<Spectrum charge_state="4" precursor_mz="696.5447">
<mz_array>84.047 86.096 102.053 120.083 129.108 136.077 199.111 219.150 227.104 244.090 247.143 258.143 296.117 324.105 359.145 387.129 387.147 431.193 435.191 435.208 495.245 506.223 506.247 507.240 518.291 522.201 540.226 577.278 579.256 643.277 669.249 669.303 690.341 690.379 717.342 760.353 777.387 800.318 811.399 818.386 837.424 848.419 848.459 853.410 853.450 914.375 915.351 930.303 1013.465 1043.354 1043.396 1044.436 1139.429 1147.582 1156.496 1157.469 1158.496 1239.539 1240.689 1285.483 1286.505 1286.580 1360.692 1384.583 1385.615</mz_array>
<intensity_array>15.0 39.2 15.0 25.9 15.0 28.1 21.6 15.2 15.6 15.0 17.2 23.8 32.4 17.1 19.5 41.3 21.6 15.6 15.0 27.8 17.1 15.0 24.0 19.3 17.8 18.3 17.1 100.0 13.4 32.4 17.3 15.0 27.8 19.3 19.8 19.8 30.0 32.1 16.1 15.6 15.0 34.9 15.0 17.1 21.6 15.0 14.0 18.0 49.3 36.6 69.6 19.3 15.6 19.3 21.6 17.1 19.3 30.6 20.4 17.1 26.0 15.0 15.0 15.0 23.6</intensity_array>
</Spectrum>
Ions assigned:
m/z 435.208: y3
m/z 506.247: y4
m/z 577.278: y5
m/z 853.410: y7
m/z 1013.465: y8
m/z 507.240: y8^2
m/z 1239.539: y10
m/z 540.226: b4
m/z 800.318: b6
m/z 1043.396: b8
m/z 522.201: b8^2
m/z 1156.496: b9
m/z 1384.583: b11
m/z 258.143: y2-17
m/z 1139.429: b9-17
m/z 86.096: imm(L/I)
m/z 136.077: imm(Y)
Sequences that fit:
* IC(+57.02)EHEMNEIEVC(+57.02)PEC(+57.02)YLAAC(+57.02)QK	0.99
Modified residues: carbamidomethylation on C2, carbamidomethylation on C12, carbamidomethylation on C15 and carbamidomethylation on C20; Calculated monoisotopic mass: 2782.1529 Da; Error: -1.2 ppm; Matched intensity: 36%; Backbone bonds with an ion: 11 of 21; From protein: MYND-type zinc finger-containing chromatin reader ZMYND8 (ZMYND8, Q9ULU4); Taxon: Homo sapiens; Residues the ladder does not order: I1-H4, E5-M6, N7-E8, E10-V11, P13-E14, Y16-L17, C20-K22

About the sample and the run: Organism: Homo sapiens. Proteolysis was carried out with trypsin. The peptides were measured on TripleTOF 5600.